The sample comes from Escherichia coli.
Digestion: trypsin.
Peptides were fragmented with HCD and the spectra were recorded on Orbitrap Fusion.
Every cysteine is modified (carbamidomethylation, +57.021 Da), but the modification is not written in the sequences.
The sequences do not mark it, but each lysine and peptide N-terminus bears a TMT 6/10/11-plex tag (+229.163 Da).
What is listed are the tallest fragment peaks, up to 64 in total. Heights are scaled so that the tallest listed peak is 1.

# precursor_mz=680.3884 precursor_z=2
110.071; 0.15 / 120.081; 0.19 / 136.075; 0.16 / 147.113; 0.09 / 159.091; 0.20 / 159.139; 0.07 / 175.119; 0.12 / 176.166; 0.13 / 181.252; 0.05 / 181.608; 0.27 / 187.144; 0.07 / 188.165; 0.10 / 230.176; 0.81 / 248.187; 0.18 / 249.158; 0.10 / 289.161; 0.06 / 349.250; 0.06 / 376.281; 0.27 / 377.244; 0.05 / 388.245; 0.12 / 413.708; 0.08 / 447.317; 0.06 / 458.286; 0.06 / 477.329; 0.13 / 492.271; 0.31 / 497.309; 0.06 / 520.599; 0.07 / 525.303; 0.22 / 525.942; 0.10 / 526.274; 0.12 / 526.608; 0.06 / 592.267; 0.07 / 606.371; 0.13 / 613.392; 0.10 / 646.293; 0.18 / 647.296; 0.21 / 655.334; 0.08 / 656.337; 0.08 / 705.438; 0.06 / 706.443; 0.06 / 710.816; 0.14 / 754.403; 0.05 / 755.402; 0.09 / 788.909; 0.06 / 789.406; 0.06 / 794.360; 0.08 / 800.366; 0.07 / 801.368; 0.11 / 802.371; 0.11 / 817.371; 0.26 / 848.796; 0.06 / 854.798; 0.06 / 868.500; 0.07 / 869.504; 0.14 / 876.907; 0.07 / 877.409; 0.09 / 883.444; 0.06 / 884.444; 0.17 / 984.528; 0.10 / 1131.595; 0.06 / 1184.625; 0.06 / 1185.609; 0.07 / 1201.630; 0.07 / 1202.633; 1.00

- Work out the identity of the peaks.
    120.081 Imm-F
  136.075 Imm-Y
  349.250 a1
  376.281 y1
  377.244 b1
  477.329 y2
  492.271 b2
  606.371 y3
  655.334 b3
  705.438 y4
  754.403 b4
  868.500 y5
  883.444 b5

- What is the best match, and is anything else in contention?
  FDYVETK, 99%

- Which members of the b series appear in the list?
  b1, b2, b3, b4 and b5.

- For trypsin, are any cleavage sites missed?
  No missed sites.

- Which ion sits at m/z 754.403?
  At m/z 754.403: b4, corresponding to the first 4 residues (FDYV), charge 1+.